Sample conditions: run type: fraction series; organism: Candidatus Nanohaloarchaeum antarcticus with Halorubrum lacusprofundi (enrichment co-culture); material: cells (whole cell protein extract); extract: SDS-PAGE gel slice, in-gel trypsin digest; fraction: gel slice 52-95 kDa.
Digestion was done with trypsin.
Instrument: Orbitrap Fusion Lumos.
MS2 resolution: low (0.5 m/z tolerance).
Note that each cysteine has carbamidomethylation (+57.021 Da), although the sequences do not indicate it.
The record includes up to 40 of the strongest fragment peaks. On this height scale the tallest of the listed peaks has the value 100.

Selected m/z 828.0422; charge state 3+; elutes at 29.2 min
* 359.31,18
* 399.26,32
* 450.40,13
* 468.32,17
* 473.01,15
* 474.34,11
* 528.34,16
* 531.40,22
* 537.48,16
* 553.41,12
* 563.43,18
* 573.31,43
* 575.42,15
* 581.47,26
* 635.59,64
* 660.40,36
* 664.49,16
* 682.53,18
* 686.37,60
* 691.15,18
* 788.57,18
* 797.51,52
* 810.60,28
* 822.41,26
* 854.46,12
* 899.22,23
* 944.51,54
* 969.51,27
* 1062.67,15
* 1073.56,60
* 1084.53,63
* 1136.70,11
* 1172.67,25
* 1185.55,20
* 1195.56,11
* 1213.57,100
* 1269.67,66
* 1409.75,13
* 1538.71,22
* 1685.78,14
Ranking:
#1 ERDGDIPADDEPVEFHEGDALR, probability 0.99
Theoretical neutral mass: 2481.1044 Da; Matched intensity: 79%; Bonds covered: 14 of 21; Precursor neutral mass: 2481.105 Da
Identified fragments: 359.31 (y3), 474.34 (y4), 531.40 (y5), 660.40 (y6), 797.51 (y7), 399.26 (y7^2), 944.51 (y8), 473.01 (y8^2), 1073.56 (y9), 537.48 (y9^2), 1172.67 (y10), 1269.67 (y11), 635.59 (y11^2), 899.22 (y16^2), 573.31 (b5), 686.37 (b6), 854.46 (b8), 969.51 (b9), 1084.53 (b10), 1213.57 (b11), 1409.75 (b13), 1538.71 (b14), 1685.78 (b15), 1062.67 (b19^2), 1195.56 (b11-H2O), 822.41 (precursor-H2O^3)